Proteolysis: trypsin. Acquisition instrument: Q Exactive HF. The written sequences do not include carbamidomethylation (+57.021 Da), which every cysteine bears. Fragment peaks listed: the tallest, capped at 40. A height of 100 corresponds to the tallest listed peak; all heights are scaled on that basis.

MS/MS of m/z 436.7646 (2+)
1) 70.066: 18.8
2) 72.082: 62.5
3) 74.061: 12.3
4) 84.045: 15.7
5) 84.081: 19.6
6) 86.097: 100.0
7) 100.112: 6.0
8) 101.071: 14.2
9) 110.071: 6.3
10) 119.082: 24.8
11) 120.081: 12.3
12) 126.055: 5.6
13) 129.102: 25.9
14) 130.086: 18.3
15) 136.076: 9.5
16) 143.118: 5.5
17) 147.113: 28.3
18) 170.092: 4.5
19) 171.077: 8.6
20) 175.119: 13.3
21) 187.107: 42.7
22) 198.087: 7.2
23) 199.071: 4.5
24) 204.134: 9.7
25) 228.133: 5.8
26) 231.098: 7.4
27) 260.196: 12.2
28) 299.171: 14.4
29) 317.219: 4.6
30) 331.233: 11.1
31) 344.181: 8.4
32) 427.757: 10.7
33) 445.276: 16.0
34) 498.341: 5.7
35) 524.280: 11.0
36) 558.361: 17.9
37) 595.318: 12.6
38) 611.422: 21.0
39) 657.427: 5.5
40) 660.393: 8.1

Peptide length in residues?
It contains 8 residues.

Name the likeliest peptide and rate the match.
QSVLNALK
Assignment confidence: confident, 99%

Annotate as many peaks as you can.
72.082 → imm(V)
84.045 → imm(Q-NH3)
84.081 → imm(K-NH3)
86.097 → imm(L/I)
101.071 → a1
129.102 → y1-H2O
130.086 → y1-NH3
147.113 → y1
187.107 → internal SV
198.087 → b2-H2O
199.071 → b2-NH3
228.133 → internal LN
260.196 → y2
299.171 → internal LNA
331.233 → y3
427.757 → precursor-H2O^2+
445.276 → y4
524.280 → b5-H2O
558.361 → y5
595.318 → b6-H2O
657.427 → y6

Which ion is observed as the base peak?
That's imm(L/I) at m/z 86.097, in other words the immonium ion of leucine or isoleucine.